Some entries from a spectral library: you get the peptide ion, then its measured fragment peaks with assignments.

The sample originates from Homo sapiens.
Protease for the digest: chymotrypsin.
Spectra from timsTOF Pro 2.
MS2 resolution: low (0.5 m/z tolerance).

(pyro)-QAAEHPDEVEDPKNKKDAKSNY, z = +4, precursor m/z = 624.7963
431.60[999]
646.87[962] [y11 2+]
861.34[955] [b8]
647.37[658]
862.34[591] [b8 13C]
431.94[589] [y11 3+]
520.24[585] [b5]
697.33[575] [y6]
768.90[503] [y13 2+]
620.56[497] [precursor-H2O 4+]
621.06[491]
620.81[460]
732.31[370] [b7]
960.40[353] [b9]
660.01[349] [y17 3+]
704.38[341] [y12 2+]
769.40[315]
704.88[305]
660.34[288]
600.64[285]
432.27[282]
638.37[275]
565.34[259]
778.38[258]
772.38[250] [b14 2+ or y20 3+]
961.40[247] [b9 13C]
698.33[231] [y6 13C]
1204.45[224] [b11]
659.67[219]
613.81[217]
432.60[212]
769.90[209]
600.98[203]
705.69[202]
512.95[198]
492.25[188] [a5]
584.55[175]
705.36[169]
598.34[163] [y10 2+]
425.92[160]
529.28[159]
561.54[157]
638.86[156]
706.03[153]
469.94[140]
584.05[140]
647.87[136]
620.31[135]
988.98[131] [y17 2+]
556.34[129]
582.31[128] [y5]
493.25[127]
772.72[126]
547.83[124]
685.29[123]
613.56[122]
1206.46[118]
778.71[115]
601.31[114]
700.34[113]
529.78[109]
629.36[108]
760.38[106]
639.65[103]
Assignment confidence: 0.99

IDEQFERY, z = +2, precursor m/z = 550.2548
986.41[999] [y7]
614.31[757] [y4]
871.40[726] [y6]
742.36[580] [y5]
987.42[515] [y7 13C]
872.40[354]
615.32[327] [y4 13C]
743.37[232] [y5 13C]
712.39[232]
467.25[228] [y3]
338.21[184] [y2]
988.42[176]
475.28[158]
712.89[137]
969.39[119] [y7-NH3]
725.35[116] [y5-NH3]
475.62[114]
486.25[108] [b4]
229.15[101] [b2]
853.39[101] [y6-H2O]
541.76[97]
873.41[88]
854.38[88]
878.46[85]
468.26[81]
373.17[80]
459.75[74]
358.19[67] [b3]
449.24[66] [y3-H2O]
726.34[65] [y5-NH3 13C]
240.13[60]
763.41[60]
663.88[57]
968.41[56] [y7-H2O]
879.47[52]
541.27[49] [precursor-H2O 2+]
201.16[44] [a2]
451.26[40]
223.11[38]
724.36[38] [y5-H2O]
633.32[37] [b5]
616.32[36]
708.34[35]
433.25[33]
586.32[33]
649.26[33]
672.33[32]
464.24[32]
690.34[32]
245.11[31]
480.62[31]
871.44[31]
512.30[31]
547.28[31]
652.36[31]
485.23[30]
709.34[30]
767.91[30]
855.38[30]
450.23[29]
656.41[29]
490.28[29]
684.36[29]
805.37[28]
Assignment confidence: 0.99

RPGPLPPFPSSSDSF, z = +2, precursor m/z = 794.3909
862.50[999] [b8]
521.34[920] [b5]
726.31[808] [y7]
863.50[593] [b8 13C]
712.37[380]
1067.46[374] [y10]
642.32[364]
711.87[362] [b14 2+]
727.31[288] [y7 13C]
668.86[268]
668.35[240] [b13 2+]
474.21[208]
1068.46[204] [y10 13C]
522.35[194] [b5 13C]
796.42[176]
785.40[171] [precursor-H2O 2+]
523.35[163]
708.30[150] [y7-H2O]
728.31[147]
254.19[138] [b2]
618.39[137] [b6]
669.36[135]
713.38[135]
785.90[134]
561.24[132]
776.90[122]
970.42[108] [y9]
253.15[105] [y2]
689.36[98]
1133.59[97] [b11]
368.18[94] [y3]
702.86[92]
480.81[86]
712.87[77]
736.90[77]
542.23[75] [y5]
603.26[75]
786.40[75]
567.83[73]
1046.58[73] [b10]
540.82[72]
834.50[71] [a8]
523.82[70] [b10 2+]
377.16[70]
627.25[70]
643.28[69]
671.03[68]
455.20[67] [y4]
602.85[67]
553.34[67]
815.36[67]
507.21[66]
743.31[66]
524.81[65]
543.23[65]
643.32[65]
1411.76[65]
559.30[64]
418.25[61]
544.83[60]
558.84[59]
777.78[58]
576.77[58]
487.74[57]
Assignment confidence: 0.99

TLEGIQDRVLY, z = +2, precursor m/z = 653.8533
793.43[999] [y6]
1092.55[901] [y9]
963.52[895] [y8]
964.53[524] [y8 13C]
1093.55[417] [y9 13C]
1012.54[402] [b9]
546.81[284] [y9 2+]
506.80[276]
906.50[276] [y7]
665.38[266] [y5]
912.50[249]
215.17[236] [b2]
677.73[230]
457.27[179]
401.23[162] [b4]
794.43[158] [y6 13C]
782.46[134]
758.59[131]
514.31[130] [b5]
759.77[120]
1014.55[117]
991.46[116]
780.41[112]
697.42[111]
494.31[110]
512.82[110]
631.39[109]
467.28[107]
1013.53[107] [b9 13C]
913.48[106]
513.25[105]
644.87[105] [precursor-H2O 2+]
373.24[98] [a4]
838.45[95]
788.45[94]
696.40[93]
413.28[93]
416.25[93]
344.21[91] [b3]
794.46[91]
556.34[90]
673.83[90]
902.50[89]
760.09[88]
723.90[87]
402.24[86]
435.82[86]
442.29[86]
903.49[86]
354.21[85]
961.00[85]
452.23[82]
459.27[82]
507.30[82]
666.38[82] [y5 13C]
696.86[82]
519.97[82]
448.78[81]
563.34[81]
328.18[80]
866.47[78]
539.78[78]
626.62[78]
792.43[77]
Assignment confidence: 0.99

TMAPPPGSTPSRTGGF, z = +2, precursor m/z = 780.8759
629.33[999] [y13 2+]
629.84[600]
630.34[267]
664.85[192] [y14 2+]
665.35[122]
580.81[107] [y12 2+]
581.31[89]
665.85[59]
630.83[57]
1160.54[49] [y12]
1063.50[36] [y11]
581.81[29]
1258.60[24]
401.22[22] [b4]
666.36[21]
1064.51[21] [y11 13C]
721.38[20]
1161.55[19] [y12 13C]
619.31[18]
1257.60[18]
233.13[17]
328.16[16]
498.26[14]
688.23[13]
373.22[13]
669.84[13]
572.82[13]
664.22[12]
771.88[12]
776.07[12]
746.71[12]
822.42[12]
594.33[12]
304.17[12]
304.16[11]
722.37[11]
631.23[11]
867.17[11]
911.98[11]
741.35[11]
679.37[11]
595.31[10]
771.73[10]
Assignment confidence: 0.99